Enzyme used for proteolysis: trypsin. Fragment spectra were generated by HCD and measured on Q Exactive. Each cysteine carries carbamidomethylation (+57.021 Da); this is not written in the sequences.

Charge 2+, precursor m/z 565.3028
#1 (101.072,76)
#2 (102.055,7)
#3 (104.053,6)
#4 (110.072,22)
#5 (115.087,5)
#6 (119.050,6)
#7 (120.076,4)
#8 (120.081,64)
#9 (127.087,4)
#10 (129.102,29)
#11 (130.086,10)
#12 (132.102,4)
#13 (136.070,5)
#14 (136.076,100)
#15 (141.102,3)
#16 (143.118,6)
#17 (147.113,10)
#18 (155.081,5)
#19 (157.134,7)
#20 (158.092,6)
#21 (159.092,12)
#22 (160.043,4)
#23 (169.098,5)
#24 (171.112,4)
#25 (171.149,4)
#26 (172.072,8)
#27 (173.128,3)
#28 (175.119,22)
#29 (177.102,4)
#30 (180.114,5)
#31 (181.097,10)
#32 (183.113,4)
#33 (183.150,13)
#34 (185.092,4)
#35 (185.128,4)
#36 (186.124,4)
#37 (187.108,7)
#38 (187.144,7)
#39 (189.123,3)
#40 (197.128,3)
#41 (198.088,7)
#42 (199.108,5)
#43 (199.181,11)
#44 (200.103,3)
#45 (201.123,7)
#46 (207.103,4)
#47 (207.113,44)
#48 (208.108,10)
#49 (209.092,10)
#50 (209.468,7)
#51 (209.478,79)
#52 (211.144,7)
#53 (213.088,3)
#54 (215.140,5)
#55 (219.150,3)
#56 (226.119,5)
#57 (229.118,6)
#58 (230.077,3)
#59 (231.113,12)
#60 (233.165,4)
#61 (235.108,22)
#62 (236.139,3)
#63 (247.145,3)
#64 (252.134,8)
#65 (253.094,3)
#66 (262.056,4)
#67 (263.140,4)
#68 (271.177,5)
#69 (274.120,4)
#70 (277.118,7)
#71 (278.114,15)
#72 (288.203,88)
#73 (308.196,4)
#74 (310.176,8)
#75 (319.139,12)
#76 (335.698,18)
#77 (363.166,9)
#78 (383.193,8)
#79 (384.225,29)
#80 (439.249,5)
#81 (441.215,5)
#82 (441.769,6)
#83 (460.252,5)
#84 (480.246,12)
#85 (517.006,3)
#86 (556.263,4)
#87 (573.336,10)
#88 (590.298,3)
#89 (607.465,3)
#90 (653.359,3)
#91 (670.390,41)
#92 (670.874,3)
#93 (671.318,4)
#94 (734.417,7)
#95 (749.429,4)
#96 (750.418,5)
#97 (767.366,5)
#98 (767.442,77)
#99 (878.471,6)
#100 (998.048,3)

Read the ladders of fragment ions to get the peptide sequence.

From precursor m/z 565.3028 and charge 2+, the neutral mass comes to 1128.591 Da.

y ladder, read from the C-terminal end, beginning with water plus a proton (19.018):
y1 175.119: +156.101 = R
y2 288.203: +113.084 = L/I
y4 460.252: +172.049 = possibly D + G
y5 573.336: +113.084 = L/I
y6 670.390: +97.054 = P
y7 767.442: +97.052 = P
Mass difference, last y ion to MH+: 362.16 = residues left unassigned

b ions read from the N-terminal end; the starting point is a proton (1.007):
b2 235.108: +234.101 = possibly A + Y, or F + S, or H + P
b3 363.166: +128.058 = Q

Partial sequence: <gap 234.101>QPPL<gap 172.049>LR. Each L may be isoleucine.

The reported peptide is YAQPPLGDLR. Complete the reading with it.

YA weighs 234.100, for the gap of 234.101.
GD weighs 172.048, for the gap of 172.049.
The peptide's calculated mass is 1128.593 Da.

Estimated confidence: 99%
Annotation:
175.119	y1
288.203	y2
460.252	y4
573.336	y5
670.390	y6
335.698	y6 2+
767.442	y7
384.225	y7 2+
235.108	b2
363.166	b3
158.092	y1-NH3
271.177	y2-NH3
653.359	y6-NH3
749.429	y7-H2O
750.418	y7-NH3
878.471	y8-NH3
439.249	y8-H2O 2+
207.113	a2
143.118	internal LG-CO
171.112	internal LG
183.150	internal PL-CO
200.103	internal AQ
201.123	internal DL-CO
211.144	internal PL
226.119	internal QP
229.118	internal DL
308.196	internal PPL
383.193	internal PLGD
480.246	internal PPLGD
101.072	imm Q
136.076	imm Y